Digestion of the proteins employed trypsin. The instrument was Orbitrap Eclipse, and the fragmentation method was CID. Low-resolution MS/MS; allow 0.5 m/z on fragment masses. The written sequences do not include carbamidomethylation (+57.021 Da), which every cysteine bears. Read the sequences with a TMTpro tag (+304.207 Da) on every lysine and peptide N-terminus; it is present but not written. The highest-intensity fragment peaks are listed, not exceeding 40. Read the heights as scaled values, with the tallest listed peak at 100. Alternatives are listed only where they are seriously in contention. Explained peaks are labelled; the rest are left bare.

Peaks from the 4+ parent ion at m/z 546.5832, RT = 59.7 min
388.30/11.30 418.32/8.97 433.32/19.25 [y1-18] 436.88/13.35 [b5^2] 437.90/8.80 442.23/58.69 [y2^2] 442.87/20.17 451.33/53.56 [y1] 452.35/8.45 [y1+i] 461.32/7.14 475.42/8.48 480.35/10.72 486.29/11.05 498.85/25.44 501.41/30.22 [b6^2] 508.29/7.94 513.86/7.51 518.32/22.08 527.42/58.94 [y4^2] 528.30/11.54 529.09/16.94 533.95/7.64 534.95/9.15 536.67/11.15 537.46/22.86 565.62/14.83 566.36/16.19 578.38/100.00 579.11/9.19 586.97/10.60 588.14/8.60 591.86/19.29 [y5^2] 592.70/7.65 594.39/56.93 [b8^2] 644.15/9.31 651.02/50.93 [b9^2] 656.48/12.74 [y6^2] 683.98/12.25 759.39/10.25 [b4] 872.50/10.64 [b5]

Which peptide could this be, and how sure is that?
EPIDIEEGIKK (99%)

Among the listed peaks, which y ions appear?
y1, y2, y4, y5 and y6.

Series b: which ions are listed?
b4, b5, b6, b8 and b9.

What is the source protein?
Succinate--CoA ligase [ADP-forming] subunit beta, mitochondrial (SUCLA2, Q9P2R7), residues 206 to 216.